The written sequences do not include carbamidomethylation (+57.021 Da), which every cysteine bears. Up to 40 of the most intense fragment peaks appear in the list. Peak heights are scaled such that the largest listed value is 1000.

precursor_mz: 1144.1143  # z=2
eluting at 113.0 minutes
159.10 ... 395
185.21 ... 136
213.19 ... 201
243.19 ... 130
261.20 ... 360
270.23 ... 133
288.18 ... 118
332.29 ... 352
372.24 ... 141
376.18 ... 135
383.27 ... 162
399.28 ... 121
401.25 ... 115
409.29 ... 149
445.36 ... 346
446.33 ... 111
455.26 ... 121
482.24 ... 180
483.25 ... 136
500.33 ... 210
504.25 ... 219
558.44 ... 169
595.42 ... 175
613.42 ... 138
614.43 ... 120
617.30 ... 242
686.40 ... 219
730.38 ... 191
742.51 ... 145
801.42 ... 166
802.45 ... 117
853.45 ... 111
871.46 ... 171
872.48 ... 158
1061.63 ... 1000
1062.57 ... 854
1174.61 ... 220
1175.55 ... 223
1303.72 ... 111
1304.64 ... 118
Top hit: VLWTLEELELPYDQILAGGK
Certainty: high
Other possibilities: none in contention
Formula: C107H167N23O32
Monoisotopic mass: 2286.2148 Da
Precursor mass error: -0.3 ppm
Share of listed intensity explained: 70%
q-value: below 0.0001
Interpreted peaks: 1061.63 y10; 1062.57 y10 iso1; 159.10 immonium W; 261.20 y3; 332.29 y4; 445.36 y5; 1174.61 y11; 686.40 y7; 500.33 b4; 213.19 b2; 482.24 b4-H2O; 595.42 b5-H2O; 871.46 b7; 558.44 y6; 801.42 y8; 742.51 b6; 613.42 b5; 185.21 a2; 243.19 y3-H2O; 399.28 b3; 853.45 b7-H2O; 446.33 y5 iso1; 1303.72 y12

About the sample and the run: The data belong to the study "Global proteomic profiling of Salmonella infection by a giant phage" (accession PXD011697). Sample details: organism: Salmonella enterica serovar Typhimurium; material: cells; medium: M9CA medium with glucose. Enzyme used for proteolysis: trypsin. What were the spectra measured on? Orbitrap Fusion Lumos. Fragment m/z values are accurate only to about 0.5.